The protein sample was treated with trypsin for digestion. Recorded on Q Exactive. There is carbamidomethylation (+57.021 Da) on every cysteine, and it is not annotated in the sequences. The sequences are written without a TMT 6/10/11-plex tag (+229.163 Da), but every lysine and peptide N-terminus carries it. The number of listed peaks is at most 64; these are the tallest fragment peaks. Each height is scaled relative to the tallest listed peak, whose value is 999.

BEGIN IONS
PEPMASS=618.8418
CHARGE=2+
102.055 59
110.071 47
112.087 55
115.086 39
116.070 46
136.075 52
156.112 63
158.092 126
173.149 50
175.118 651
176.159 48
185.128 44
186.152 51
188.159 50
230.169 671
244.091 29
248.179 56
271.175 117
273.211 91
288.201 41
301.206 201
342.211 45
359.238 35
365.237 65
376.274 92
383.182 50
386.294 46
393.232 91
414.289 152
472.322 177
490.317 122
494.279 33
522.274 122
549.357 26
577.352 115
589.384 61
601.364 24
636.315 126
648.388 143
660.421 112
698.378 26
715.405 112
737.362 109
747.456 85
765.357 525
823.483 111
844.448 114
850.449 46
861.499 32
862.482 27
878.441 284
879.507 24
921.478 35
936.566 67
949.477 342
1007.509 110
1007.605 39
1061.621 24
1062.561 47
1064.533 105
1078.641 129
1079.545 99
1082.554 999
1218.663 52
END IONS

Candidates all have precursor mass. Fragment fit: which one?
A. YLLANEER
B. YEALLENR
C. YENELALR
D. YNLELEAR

Candidate C. How many b and y ions does each candidate match? 4 for A, 6 for B, 14 for C and 5 for D.

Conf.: confident, 99%
Labelled peaks: [(102.055, "imm(E)"), (112.087, "imm(R-NH3)"), (136.075, "imm(Y)"), (158.092, "y1-NH3"), (175.118, "y1"), (185.128, "internal LA"), (230.169, "cleaved tag"), (244.091, "internal EN"), (271.175, "y2-NH3"), (288.201, "y2"), (342.211, "y3-NH3"), (359.238, "y3"), (365.237, "a1"), (393.232, "b1"), (472.322, "y4"), (494.279, "a2"), (522.274, "b2"), (601.364, "y5"), (636.315, "b3"), (698.378, "y6-NH3"), (715.405, "y6"), (737.362, "a4"), (765.357, "b4"), (844.448, "y7"), (850.449, "a5"), (878.441, "b5"), (921.478, "a6"), (949.477, "b6"), (1062.561, "b7")]